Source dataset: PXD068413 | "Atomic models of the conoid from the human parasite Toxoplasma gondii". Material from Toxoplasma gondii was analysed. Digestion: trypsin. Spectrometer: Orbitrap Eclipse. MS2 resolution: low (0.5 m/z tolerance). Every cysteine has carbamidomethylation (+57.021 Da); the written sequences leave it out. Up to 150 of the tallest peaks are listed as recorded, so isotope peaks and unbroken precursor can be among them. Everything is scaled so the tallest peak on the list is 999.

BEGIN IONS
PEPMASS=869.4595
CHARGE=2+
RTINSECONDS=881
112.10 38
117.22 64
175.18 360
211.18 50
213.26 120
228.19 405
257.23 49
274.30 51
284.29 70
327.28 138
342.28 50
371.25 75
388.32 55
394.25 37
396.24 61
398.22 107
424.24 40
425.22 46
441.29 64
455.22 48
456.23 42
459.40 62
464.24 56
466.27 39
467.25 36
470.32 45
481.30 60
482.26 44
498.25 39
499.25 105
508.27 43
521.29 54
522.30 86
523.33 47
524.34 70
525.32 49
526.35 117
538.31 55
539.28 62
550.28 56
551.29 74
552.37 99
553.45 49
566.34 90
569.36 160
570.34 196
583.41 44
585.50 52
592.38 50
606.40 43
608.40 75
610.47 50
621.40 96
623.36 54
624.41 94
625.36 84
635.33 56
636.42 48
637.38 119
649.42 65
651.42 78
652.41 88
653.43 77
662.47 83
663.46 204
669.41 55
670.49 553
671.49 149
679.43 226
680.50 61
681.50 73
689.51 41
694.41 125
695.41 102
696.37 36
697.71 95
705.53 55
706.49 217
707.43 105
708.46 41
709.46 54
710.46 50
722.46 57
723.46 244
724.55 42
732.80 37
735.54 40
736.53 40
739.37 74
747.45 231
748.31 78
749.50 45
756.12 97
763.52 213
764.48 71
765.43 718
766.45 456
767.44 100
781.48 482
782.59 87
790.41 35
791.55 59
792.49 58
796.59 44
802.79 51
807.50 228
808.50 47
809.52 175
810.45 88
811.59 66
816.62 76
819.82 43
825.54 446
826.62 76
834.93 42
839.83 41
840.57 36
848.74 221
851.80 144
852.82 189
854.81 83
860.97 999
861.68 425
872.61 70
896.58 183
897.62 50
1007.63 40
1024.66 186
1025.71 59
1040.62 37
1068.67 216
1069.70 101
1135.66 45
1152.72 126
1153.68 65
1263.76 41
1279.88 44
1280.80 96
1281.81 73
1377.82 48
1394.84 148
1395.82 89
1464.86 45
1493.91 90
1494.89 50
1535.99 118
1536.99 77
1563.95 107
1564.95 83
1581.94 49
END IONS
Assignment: VQVNQQQSRPNANVR
Chance of being right: 0.99
Precursor error: +0.8 ppm; From protein: Small GTP binding protein rab1a, putative (TGME49_214770, A0A125YLS2); Organism: Toxoplasma gondii; Measured neutral mass: 1736.904 Da; Order taken from the database: V1-Q2, S8-R9, P10-N11
Marked peaks: 670.49 y6; 825.54 b7; 228.19 b2; 175.18 y1; 807.50 b7-H2O; 679.43 b6-H2O; 706.49 y12^2; 1068.67 b9; 1024.66 y9-NH3; 896.58 y8-NH3; 809.52 y7-NH3; 569.36 b5; 671.49 y6 13C; 1394.84 y12-NH3; 327.28 b3; 1152.72 y10-NH3; 1563.95 b14; 1069.70 b9 13C; 552.37 b5-NH3; 756.12 y13^2; 1280.80 y11-NH3; 1493.91 y13-NH3; 1395.82 y12-NH3 13C; 652.41 y6-H2O; 810.45 y7-NH3 13C; 1564.95 b14 13C; 371.25 y3-NH3; 551.29 b5-H2O; 1281.81 y11-NH3 13C; 649.42 y11^2; 1153.68 y10-NH3 13C; 459.40 y4; 1025.71 y9-NH3 13C; 669.41 a6; 388.32 y3; 274.30 y2; 211.18 b2-NH3; 1494.89 y13-NH3 13C; 897.62 y8-NH3 13C; 257.23 y2-NH3; 553.45 b5-NH3 13C; 1464.86 b13; 424.24 b4-NH3; 1040.62 a9